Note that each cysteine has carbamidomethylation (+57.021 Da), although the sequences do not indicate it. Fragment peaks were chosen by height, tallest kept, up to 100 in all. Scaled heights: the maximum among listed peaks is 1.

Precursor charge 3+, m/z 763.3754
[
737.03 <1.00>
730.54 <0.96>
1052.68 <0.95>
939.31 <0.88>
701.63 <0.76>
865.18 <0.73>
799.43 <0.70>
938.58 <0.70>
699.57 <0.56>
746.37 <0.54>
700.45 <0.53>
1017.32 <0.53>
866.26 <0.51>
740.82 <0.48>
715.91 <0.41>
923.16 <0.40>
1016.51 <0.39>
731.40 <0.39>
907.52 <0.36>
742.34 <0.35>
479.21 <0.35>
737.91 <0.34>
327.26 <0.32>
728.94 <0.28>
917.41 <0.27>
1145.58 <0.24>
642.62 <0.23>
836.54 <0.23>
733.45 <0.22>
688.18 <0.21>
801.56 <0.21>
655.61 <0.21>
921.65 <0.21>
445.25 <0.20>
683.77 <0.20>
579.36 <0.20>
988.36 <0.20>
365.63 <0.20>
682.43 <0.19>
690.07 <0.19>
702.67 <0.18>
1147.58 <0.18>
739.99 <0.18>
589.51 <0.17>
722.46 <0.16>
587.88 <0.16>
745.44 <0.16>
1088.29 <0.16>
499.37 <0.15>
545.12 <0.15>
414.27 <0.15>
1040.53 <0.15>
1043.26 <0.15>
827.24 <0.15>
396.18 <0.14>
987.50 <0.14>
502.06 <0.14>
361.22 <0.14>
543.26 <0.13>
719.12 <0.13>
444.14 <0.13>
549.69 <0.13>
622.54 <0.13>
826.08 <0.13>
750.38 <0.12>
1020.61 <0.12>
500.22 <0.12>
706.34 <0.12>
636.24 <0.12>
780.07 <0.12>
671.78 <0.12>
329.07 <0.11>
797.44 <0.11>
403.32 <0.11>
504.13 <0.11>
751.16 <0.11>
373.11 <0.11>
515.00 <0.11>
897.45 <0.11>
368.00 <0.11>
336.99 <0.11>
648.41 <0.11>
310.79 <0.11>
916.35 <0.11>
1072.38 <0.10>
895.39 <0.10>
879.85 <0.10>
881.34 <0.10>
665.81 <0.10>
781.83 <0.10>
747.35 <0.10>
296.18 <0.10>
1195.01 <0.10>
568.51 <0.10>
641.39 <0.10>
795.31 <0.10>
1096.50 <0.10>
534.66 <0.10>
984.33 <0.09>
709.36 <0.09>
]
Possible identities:
* GQAGVM(ox)GFPGPKGTAGEP(ox)GKAGER (very weak, 35%)
Observed mass: 2287.104 Da
Ion assignments: y3 (361.22), y7 (730.54), y9 (916.35), y10 (987.50), y12 (1145.58), y19++ (938.58), y21++ (1016.51), b17++ (780.07), b4-H2O (296.18), b8-H2O (746.37), b6-NH3 or y5-NH3 (543.26), y17++ or b18++ (836.54), y18++ or b19++ (865.18), y7 isotope (731.40), b8-H2O isotope (747.35)

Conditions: Taxon: Mus musculus. Experimental condition: treatment: pulsed SILAC heavy lysine diet. The proteins were cleaved with trypsin. The spectra were recorded with CID fragmentation. MS2 resolution: low (0.5 m/z tolerance).